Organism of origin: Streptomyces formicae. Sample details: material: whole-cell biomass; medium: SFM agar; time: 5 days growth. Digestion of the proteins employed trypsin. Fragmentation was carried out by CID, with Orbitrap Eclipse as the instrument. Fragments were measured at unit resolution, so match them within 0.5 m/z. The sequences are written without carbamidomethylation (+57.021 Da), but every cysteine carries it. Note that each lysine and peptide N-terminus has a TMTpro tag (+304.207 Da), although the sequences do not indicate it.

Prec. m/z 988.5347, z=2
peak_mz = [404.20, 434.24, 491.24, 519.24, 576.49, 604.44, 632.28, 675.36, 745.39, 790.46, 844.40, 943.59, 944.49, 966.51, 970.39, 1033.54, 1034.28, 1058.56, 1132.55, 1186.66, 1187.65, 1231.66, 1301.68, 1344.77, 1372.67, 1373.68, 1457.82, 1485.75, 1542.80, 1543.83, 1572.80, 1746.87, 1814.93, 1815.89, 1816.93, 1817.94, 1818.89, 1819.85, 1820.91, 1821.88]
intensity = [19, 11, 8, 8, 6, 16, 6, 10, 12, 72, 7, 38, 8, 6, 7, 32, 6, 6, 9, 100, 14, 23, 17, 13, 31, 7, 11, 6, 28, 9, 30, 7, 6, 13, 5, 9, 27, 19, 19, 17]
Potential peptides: {"EGIADGADVVLIDTAGR": "99%"}
PTMs: only the fixed ones
Elemental formula: C78[13C]7H143N21[15N]2O30
Calculated monoisotopic mass: 1975.0547 Da
Mass error: +0.1 ppm
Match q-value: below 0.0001
From protein: Signal recognition particle receptor FtsY (ftsY, A0A291QGP8)
Taxon: Streptomyces formicae
Peak annotations: {"404.20": "y4+", "434.24": "b1+", "491.24": "b2+", "519.24": "y5+", "576.49": "a3+", "604.44": "b3+", "632.28": "y6+", "675.36": "b4+", "745.39": "y7+", "790.46": "b5+", "844.40": "y8+", "943.59": "y9+", "944.49": "y9+ isotope", "1033.54": "b8+", "1058.56": "y10+", "1132.55": "b9+", "1186.66": "y12+", "1187.65": "y12+ isotope", "1231.66": "b10+", "1301.68": "y13+", "1344.77": "b11+", "1372.67": "y14+", "1373.68": "y14+ isotope", "1457.82": "b12+", "1485.75": "y15+", "1542.80": "y16+", "1543.83": "y16+ isotope", "1572.80": "b13+"}